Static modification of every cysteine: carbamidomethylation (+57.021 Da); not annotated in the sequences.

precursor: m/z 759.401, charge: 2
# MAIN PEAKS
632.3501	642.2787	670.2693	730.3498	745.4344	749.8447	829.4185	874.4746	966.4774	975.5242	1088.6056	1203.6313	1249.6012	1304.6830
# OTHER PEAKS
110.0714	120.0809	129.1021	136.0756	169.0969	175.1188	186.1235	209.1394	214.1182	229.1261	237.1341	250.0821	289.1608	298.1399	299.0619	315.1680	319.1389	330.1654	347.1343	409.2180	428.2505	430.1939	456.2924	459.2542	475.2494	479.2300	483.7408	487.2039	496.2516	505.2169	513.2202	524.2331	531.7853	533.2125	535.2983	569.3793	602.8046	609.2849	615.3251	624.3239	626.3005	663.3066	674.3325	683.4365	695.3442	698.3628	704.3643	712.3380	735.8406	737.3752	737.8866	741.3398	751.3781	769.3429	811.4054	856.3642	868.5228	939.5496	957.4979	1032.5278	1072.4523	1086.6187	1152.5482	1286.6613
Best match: NVTDLTELPFVNR
P(correct): 0.99
Mods: none; Chemical formula: C67H108N18O22; Cleavages seen: 10 of 12; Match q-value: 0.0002; Source protein: Acetolactate synthase small subunit (A6XGU4); Residues: 56-68; Measured neutral mass: 1516.787 Da
Marked peaks: 120.0809 Imm-F, 175.1188 y1, 186.1235 a2, 214.1182 b2, 289.1608 y2, 298.1399 b3-NH3, 315.1680 b3, 330.1654 internal TDL, 430.1939 b4, 535.2983 y4, 615.3251 y5-NH3, 632.3501 y5, 745.4344 y6, 874.4746 y7, 966.4774 b9-NH3, 975.5242 y8, 1088.6056 y9, 1203.6313 y10, 1286.6613 y11-H2O, 1304.6830 y11

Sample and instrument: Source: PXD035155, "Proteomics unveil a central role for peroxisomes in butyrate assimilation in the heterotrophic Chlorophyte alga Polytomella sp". In terms of species, the sample is from Polytomella sp. SAG 198.80. Protein digestion was performed with trypsin. The mass spectrometer was Q Exactive HF.